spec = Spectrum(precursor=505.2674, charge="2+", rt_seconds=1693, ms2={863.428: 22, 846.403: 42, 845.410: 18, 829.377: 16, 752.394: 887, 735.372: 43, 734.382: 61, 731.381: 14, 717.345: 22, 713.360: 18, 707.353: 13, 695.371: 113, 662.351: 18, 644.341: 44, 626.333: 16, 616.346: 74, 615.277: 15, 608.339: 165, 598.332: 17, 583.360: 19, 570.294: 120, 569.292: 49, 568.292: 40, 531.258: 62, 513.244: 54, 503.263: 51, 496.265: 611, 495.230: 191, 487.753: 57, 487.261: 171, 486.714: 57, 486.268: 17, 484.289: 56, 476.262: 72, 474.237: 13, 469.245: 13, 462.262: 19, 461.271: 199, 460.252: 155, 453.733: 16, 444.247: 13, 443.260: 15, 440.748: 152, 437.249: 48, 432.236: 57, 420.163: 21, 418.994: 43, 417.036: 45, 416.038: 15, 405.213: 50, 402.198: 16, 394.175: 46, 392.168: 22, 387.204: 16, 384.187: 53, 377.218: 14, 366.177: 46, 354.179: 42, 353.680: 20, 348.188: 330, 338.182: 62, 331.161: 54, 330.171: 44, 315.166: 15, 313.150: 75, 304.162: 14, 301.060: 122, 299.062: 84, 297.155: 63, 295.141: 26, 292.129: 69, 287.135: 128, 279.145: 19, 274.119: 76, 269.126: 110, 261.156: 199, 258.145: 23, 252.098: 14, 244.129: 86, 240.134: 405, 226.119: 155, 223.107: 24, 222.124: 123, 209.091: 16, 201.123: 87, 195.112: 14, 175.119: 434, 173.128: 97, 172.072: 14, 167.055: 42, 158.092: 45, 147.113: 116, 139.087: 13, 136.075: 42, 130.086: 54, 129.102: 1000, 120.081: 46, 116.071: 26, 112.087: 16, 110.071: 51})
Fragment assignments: y1 +K (147.113) | y2 +N (261.156) | y3 +S (348.188) | y4 +L (461.271) | y5 +F (608.339) | y6 +S (695.371) | y7 +G (752.394) | y8^2 +K (440.748) | b2 +EK (258.145) | b3 +G (315.166) | b4 +S (402.198) | b6 +FL (662.351) | b8 +SN (863.428) | y1-H2O (129.102) | y1-NH3 (130.086) | y2-NH3 (244.129) | y3-NH3 (331.161) | y4-H2O (443.260) | y4-NH3 (444.247) | y7-H2O (734.382) | y7-NH3 (735.372) | y8-NH3^2 (432.236) | b2-H2O (240.134) | b3-H2O (297.155) | b4-H2O (384.187) | b5-H2O (531.258) | b6-H2O (644.341) | b8-H2O (845.410) | b8-NH3 (846.403) | parent-H2O^2 (496.265) | internal-LS-CO (173.128) | internal-LS (201.123) | internal-GSF-H2O (274.119) | internal-GSF (292.129) | internal-GSFL (405.213) | Imm-F (120.081)
Likeliest peptide: EKGSFLSNK - confident
PTMs: none
Calculated mass: 1008.5240 Da
Precursor mass error: -3.7 ppm
Share of listed intensity explained: 61%
Observed mass: 1008.520 Da

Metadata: Sample species: Homo sapiens. Proteins were digested with trypsin. The peptide ions were fragmented by HCD.